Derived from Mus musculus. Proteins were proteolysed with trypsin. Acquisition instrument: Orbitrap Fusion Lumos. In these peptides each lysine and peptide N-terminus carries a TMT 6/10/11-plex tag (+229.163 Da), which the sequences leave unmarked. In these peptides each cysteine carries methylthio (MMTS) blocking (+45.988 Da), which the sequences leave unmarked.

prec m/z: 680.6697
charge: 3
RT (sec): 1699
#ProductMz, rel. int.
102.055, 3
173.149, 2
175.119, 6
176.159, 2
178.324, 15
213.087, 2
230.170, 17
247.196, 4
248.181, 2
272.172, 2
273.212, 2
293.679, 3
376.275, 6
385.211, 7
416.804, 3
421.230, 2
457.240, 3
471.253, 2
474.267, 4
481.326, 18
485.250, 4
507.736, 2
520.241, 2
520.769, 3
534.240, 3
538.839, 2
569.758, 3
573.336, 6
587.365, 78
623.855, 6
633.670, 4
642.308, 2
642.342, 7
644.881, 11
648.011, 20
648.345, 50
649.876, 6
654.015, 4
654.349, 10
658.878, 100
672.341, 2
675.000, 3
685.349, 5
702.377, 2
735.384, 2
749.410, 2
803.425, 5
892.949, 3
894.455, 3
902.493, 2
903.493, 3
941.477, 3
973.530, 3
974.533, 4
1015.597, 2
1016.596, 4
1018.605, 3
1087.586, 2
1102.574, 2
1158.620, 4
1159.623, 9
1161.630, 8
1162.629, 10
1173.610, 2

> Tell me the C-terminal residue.
R, that is, arginine.

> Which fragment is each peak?
102.055 → imm E
175.119 → y1
230.170 → cleaved tag
273.212 → a1
293.679 → b3^2
385.211 → b5-H3PO4^2
457.240 → y4-NH3
474.267 → y4
485.250 → b7-H3PO4^2
520.769 → b8-H3PO4^2
534.240 → b7^2
569.758 → b8^2
573.336 → y5
648.011 → parent-H3PO4^3
675.000 → parent-NH3^3
685.349 → y6-NH3
702.377 → y6
803.425 → y7
902.493 → y8
973.530 → y9
974.533 → y9 13C
1102.574 → y10
1173.610 → y11

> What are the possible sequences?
{"AERNS[+79.9663]AEAVTEVPTTR": "99%"}

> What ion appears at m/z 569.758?
The peak at m/z 569.758 comes from b8^2, that is, the first 8 residues (AERNSAEA), charge 2+.

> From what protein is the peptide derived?
E3 ubiquitin-protein ligase RLIM (Rlim, Q9WTV7), residues 190 to 205.

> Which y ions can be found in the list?
y1, y4, y5, y6, y7, y8, y9, y10 and y11.

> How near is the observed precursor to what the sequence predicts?
By calculation the m/z is 680.6702, which means an error of -0.7 ppm.